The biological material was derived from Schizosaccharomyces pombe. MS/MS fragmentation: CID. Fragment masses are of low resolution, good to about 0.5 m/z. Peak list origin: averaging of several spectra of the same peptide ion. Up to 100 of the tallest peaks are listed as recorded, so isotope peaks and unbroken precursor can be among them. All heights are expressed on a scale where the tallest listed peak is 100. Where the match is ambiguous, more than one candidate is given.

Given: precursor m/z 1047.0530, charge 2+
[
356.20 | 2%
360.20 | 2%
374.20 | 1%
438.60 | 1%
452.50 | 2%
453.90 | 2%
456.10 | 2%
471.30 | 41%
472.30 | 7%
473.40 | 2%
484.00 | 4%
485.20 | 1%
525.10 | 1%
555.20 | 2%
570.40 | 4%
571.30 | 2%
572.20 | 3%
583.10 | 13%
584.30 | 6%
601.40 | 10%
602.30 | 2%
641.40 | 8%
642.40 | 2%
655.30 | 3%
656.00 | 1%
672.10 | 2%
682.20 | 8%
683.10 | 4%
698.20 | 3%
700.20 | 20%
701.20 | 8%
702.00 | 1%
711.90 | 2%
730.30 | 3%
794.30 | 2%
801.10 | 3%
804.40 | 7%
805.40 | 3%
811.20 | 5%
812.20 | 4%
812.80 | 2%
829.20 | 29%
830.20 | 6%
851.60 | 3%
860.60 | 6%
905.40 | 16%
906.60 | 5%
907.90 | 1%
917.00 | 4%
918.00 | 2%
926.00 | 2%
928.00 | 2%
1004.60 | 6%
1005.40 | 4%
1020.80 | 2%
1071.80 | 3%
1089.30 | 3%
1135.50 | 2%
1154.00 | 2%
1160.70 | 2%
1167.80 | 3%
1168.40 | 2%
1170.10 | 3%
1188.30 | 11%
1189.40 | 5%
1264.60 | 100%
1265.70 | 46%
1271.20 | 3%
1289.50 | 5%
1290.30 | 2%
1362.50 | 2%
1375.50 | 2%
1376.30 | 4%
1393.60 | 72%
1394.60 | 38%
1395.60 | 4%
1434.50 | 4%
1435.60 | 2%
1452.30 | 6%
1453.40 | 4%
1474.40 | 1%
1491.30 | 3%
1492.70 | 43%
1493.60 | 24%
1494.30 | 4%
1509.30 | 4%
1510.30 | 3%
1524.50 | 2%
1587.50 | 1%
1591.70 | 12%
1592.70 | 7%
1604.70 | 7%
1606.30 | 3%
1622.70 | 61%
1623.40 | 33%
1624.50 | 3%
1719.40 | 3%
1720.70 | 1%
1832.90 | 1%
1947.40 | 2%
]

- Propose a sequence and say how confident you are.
  EMLQVVEPYVTYGIPNLK, very strong, 99%

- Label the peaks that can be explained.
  [(471.30, "y4"), (641.40, "y6"), (804.40, "y7"), (905.40, "y8"), (1004.60, "y9"), (1264.60, "y11"), (1393.60, "y12"), (1492.70, "y13"), (1591.70, "y14"), (917.00, "y16++"), (601.40, "b5"), (700.20, "b6"), (829.20, "b7"), (1089.30, "b9"), (1188.30, "b10"), (1289.50, "b11"), (1622.70, "b14"), (1375.50, "y12-H2O"), (484.00, "b4-H2O"), (583.10, "b5-H2O"), (682.20, "b6-H2O"), (811.20, "b7-H2O"), (1434.50, "b12-H2O"), (1604.70, "b14-H2O"), (472.30, "y4 M+1"), (602.30, "b5 M+1"), (642.40, "y6 M+1"), (701.20, "b6 M+1"), (805.40, "y7 M+1"), (830.20, "b7 M+1"), (906.60, "y8 M+1"), (1005.40, "y9 M+1"), (1189.40, "b10 M+1"), (1265.70, "y11 M+1"), (1290.30, "b11 M+1"), (1394.60, "y12 M+1"), (1493.60, "y13 M+1"), (1592.70, "y14 M+1")]